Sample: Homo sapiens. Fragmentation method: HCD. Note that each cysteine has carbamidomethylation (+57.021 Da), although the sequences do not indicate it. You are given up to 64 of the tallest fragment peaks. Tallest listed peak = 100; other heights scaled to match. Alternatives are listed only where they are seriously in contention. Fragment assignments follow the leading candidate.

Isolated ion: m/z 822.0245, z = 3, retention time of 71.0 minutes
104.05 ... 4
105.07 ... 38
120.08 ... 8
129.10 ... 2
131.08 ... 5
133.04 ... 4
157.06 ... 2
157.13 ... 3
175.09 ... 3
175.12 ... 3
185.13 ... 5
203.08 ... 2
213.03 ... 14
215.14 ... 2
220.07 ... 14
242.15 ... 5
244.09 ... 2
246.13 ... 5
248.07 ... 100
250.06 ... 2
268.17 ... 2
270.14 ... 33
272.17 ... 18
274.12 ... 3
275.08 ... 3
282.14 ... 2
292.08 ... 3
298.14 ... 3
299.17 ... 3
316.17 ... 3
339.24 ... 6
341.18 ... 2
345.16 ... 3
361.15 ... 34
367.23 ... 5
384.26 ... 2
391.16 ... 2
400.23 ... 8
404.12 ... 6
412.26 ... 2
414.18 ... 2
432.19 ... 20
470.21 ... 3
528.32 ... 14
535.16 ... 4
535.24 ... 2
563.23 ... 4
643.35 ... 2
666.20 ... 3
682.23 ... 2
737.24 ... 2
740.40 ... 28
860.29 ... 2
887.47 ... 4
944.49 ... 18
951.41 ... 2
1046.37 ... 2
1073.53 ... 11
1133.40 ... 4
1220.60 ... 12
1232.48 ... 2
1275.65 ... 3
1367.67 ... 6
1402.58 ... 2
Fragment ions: y1 +R = 175.12; y2 +P = 272.17; y3 +Q = 400.23; y4 +K = 528.32; y5 +D = 643.35; y6 +P = 740.40; y7 +F = 887.47; y8 +G = 944.49; y9 +E = 1073.53; y10 +F = 1220.60; y11 +F = 1367.67; y15(2+) = 951.41; b2 +SC = 248.07; b3 +I = 361.15; b4 +A = 432.19; b5 +M = 563.23; b4-H2O = 414.18; a2 = 220.07; a5 = 535.24; int IA-CO = 157.13; int AM-CO = 175.09; int IA = 185.13; int AM = 203.08; int NE = 244.09; int CI-CO = 246.13; int CI = 274.12; int CN = 275.08; int MC = 292.08; int IAM = 316.17; int PDK = 341.18; int CIA = 345.16; int NEF = 391.16; int CNE = 404.12; int MCNE = 535.16; imm(M) = 104.05; imm(F) = 120.08; imm(C(cam)) = 133.04
Putative IDs:
#1 SCIAMMCNEFFEGFPDKQPR 99%
Modifications: only the fixed ones
Elemental formula: C106H158N28O32S4
Calculated mass: 2463.0480 Da
Error: +1.5 ppm
Intensity explained: 70%
Cleavages seen: 15 of 19
Protein match: Protein S100-A4 (S100A4, P26447)
Location: 80-99
Species: Homo sapiens